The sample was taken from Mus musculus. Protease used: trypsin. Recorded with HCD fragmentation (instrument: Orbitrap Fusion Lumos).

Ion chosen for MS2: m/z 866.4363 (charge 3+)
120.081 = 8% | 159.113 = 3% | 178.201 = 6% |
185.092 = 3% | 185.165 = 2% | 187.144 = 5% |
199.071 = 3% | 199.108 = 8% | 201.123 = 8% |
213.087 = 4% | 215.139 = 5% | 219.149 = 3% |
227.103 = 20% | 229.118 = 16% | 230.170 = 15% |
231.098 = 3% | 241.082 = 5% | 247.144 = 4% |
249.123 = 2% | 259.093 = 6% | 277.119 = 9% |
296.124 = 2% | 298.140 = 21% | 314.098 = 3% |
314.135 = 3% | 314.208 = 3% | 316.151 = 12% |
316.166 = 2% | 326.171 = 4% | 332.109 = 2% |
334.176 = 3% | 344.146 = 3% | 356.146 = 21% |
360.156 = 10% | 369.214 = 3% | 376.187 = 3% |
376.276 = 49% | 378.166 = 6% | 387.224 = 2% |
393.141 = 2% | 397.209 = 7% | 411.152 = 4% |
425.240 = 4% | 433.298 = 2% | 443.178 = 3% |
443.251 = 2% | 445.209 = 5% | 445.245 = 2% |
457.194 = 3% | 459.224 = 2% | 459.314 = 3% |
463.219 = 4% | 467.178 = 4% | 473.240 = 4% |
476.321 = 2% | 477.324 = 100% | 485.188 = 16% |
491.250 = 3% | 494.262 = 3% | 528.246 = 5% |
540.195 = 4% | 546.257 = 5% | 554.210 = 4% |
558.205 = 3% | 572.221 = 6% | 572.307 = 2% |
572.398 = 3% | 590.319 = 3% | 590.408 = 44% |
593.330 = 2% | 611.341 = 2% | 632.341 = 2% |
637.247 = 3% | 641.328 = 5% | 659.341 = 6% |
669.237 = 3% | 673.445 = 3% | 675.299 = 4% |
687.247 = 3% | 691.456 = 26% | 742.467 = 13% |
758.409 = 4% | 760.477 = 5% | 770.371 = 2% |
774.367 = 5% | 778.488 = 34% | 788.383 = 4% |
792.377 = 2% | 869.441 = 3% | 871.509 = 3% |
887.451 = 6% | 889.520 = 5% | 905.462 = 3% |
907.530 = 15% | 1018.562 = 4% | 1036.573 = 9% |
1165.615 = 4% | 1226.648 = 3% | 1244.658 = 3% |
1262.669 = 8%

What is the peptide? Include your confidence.
VESVFETLVEDSPEEESTLTK(tmt)
Estimated confidence: 0.99

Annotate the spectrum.
120.081 (imm. F) | 185.092 (internal SP) | 187.144 (internal TL-CO) | 199.108 (internal PE-CO) | 201.123 (a2) | 213.087 (internal ET-H2O) | 215.139 (internal TL) | 219.149 (internal VF-CO) | 227.103 (internal PE) | 229.118 (b2) | 230.170 (tag ion) | 231.098 (internal ET) | 241.082 (internal EE-H2O) | 247.144 (internal VF) | 249.123 (internal FE-CO) | 259.093 (internal EE) | 277.119 (internal FE) | 296.124 (internal SPE-H2O) | 298.140 (b3-H2O) | 314.098 (internal EDS-H2O) | 314.135 (internal SPE) | 314.208 (internal TLV) | 316.151 (b3) | 316.166 (internal SVF-H2O) | 332.109 (internal EDS) | 334.176 (internal SVF) | 344.146 (internal VED) | 356.146 (internal PEE) | 360.156 (internal FET-H2O) | 376.187 (internal VFE) | 376.276 (y1) | 378.166 (internal FET) | 397.209 (b4-H2O) | 443.178 (internal SPEE) | 443.251 (internal ETLV) | 459.314 (y2-H2O) | 463.219 (internal ESVF) | 477.324 (y2) | 485.188 (internal PEEE) | 491.250 (internal FETL) | 572.221 (internal PEEES) | 572.398 (y3-H2O) | 590.408 (y3) | 673.445 (y4-H2O) | 691.456 (y4) | 760.477 (y5-H2O) | 774.367 (b7-H2O) | 778.488 (y5) | 788.383 (y12-H2O²⁺) | 792.377 (b7) | 887.451 (b8-H2O) | 889.520 (y6-H2O) | 905.462 (b8) | 907.530 (y6) | 1018.562 (y7-H2O) | 1036.573 (y7) | 1165.615 (y8) | 1244.658 (y9-H2O) | 1262.669 (y9)

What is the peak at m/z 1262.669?
At m/z 1262.669 the ion is y9, which denotes the last 9 residues (PEEESTLTK), charge 1+.